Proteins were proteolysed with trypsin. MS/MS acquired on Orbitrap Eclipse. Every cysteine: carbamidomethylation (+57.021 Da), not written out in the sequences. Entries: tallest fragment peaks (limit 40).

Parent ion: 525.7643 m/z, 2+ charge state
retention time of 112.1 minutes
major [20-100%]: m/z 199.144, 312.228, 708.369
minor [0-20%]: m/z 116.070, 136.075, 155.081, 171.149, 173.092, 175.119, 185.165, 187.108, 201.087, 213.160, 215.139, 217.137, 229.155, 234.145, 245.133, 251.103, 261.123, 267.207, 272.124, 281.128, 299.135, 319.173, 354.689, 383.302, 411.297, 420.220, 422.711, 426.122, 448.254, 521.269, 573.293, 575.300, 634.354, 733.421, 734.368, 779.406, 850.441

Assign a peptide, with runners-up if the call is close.
AEAAPYVSSR (secure, 99%)

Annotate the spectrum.
  136.075 Y immonium
  173.092 a2
  175.119 y1
  201.087 b2
  272.124 b3
  354.689 y6^2
  448.254 y4
  708.369 y6
  779.406 y7
  850.441 y8

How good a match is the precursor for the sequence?
Calculated m/z: 525.7644; error: -0.1 ppm.

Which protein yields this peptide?
Conserved protein (Rv0523c, O06389), residues 102 to 111.

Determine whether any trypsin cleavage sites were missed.
None were missed.